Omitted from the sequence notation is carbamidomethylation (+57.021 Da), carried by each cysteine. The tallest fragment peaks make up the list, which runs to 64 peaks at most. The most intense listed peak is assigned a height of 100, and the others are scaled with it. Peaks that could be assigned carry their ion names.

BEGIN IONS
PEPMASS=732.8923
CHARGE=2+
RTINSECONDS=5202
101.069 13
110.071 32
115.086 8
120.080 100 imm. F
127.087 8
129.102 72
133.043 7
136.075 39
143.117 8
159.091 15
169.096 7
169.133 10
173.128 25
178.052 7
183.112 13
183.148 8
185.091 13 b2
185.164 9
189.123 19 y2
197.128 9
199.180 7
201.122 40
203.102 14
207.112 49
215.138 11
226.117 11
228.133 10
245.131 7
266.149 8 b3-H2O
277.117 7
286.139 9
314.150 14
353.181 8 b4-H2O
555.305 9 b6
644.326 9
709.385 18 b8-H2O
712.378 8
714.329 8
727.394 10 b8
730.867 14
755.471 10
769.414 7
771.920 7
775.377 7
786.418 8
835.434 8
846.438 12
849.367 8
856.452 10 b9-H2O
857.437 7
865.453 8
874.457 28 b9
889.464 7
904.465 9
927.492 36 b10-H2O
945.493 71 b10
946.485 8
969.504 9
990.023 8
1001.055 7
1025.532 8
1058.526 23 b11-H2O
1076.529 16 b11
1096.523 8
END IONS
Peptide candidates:
- SPVSIATAFAMLSLG [99%]
Calculated monoisotopic mass: 1463.7694 Da
Intensity explained: 36%
Bond coverage: 7 of 14
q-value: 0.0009
Neutral mass: 1463.770 Da

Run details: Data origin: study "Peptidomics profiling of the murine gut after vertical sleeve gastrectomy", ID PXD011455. The sample material stems from Mus musculus. Sample details: extract: 80% acetonitrile supernatant, HLB solid phase extraction, reduced and alkylated peptides. These are peptides measured without any protease digest. Measured on Q Exactive.